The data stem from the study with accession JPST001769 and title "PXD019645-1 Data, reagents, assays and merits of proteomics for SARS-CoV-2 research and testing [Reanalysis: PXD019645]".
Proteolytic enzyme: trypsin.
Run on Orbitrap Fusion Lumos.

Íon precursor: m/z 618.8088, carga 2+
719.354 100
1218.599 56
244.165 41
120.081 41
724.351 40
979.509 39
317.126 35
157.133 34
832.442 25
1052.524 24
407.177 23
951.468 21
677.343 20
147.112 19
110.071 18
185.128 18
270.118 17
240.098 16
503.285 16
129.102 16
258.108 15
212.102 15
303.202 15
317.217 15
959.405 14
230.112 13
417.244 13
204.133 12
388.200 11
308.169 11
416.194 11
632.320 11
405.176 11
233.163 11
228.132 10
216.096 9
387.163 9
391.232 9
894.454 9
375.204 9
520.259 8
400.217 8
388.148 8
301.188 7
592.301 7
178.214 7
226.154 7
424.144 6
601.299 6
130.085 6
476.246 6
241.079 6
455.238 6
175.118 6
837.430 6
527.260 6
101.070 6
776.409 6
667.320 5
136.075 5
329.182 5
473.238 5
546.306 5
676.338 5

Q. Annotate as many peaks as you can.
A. 147.112 = y1, 317.217 = y3, 503.285 = y5, 632.320 = y6, 719.354 = y7, 832.442 = y8, 979.509 = y9, 258.108 = b2, 405.176 = b3, 129.102 = y1-18, 130.085 = y1-17, 240.098 = b2-18, 241.079 = b2-17, 387.163 = b3-18, 388.148 = b3-17, 959.405 = b9-18, 101.070 = a1, 230.112 = a2, 120.081 = imm. F

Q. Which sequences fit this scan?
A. QEFISEGEGLK
Posterior probability: 99%
Also possible: none

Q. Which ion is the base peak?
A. The ion at m/z 719.354 is y7, corresponding to the last 7 residues (SEGEGLK), charge 1+.

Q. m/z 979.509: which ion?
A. m/z 979.509 is identified as y9, representing the last 9 residues (FISEGEGLK), charge 1+.

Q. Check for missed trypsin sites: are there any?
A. No site was missed.

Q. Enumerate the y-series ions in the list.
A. y1, y3, y5, y6, y7, y8 and y9.